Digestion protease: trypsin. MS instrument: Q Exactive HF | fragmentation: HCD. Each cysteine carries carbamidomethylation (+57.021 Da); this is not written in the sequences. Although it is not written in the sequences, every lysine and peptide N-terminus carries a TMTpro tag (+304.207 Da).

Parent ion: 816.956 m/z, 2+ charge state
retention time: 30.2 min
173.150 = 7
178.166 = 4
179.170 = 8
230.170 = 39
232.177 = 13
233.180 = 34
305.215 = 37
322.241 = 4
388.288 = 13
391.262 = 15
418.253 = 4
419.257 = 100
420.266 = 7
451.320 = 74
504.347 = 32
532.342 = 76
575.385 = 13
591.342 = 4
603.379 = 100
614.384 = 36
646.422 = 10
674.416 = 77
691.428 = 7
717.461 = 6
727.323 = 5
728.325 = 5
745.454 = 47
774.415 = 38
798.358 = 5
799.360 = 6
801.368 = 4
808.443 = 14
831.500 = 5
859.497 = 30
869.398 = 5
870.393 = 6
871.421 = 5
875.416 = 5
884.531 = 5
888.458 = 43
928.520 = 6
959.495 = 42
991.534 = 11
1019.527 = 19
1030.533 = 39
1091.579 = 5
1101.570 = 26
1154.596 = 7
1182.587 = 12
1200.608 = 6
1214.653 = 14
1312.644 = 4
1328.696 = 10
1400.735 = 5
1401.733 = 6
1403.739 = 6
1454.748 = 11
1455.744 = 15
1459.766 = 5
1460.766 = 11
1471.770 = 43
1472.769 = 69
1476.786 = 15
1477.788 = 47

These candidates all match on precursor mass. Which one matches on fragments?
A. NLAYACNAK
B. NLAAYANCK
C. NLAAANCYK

C, namely NLAAANCYK. b and y ion matches: 8 for A, 10 for B and 16 for C.

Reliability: firm, 99%
Explained peaks: 305.215 [tag ion]; 391.262 [a1]; 419.257 [b1]; 451.320 [y1]; 504.347 [a2]; 532.342 [b2]; 575.385 [a3]; 603.379 [b3]; 614.384 [y2]; 646.422 [a4]; 674.416 [b4]; 717.461 [a5]; 745.454 [b5]; 774.415 [y3]; 808.443 [prec-NH3++]; 831.500 [a6]; 859.497 [b6]; 888.458 [y4]; 959.495 [y5]; 991.534 [a7]; 1019.527 [b7]; 1030.533 [y6]; 1101.570 [y7]; 1154.596 [a8]; 1182.587 [b8]; 1214.653 [y8]